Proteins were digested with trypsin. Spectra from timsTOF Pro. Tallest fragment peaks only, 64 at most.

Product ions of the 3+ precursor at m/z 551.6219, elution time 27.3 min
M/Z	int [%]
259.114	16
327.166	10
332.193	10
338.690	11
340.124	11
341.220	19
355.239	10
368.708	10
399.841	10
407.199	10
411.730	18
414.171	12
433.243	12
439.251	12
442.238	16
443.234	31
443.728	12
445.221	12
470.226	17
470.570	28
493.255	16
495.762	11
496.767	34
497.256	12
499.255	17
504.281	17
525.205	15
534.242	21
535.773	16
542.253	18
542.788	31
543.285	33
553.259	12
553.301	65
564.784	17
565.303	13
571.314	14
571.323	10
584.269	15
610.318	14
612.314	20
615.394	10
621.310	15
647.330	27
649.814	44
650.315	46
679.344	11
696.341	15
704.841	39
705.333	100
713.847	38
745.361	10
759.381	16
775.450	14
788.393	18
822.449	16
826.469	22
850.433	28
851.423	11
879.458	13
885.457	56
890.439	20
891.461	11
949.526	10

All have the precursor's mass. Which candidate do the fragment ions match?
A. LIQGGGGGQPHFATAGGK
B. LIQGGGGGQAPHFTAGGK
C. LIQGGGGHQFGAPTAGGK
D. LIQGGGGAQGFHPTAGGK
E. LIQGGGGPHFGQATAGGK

Answer: A

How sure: confident
Fragment annotation: y4 332.193 | y5 433.243 | y6 504.281 | y8 788.393 | y9 885.457 | y9 2+ 443.234 | y11 2+ 535.773 | y14 2+ 621.310 | y15 2+ 649.814 | y16 2+ 713.847 | b3 355.239 | y16-H2O 2+ 704.841 | y16-NH3 2+ 705.333 | b7-H2O 565.303 | b11-NH3 2+ 493.255 | b17-NH3 2+ 745.361 | y15 2+ M+1 650.315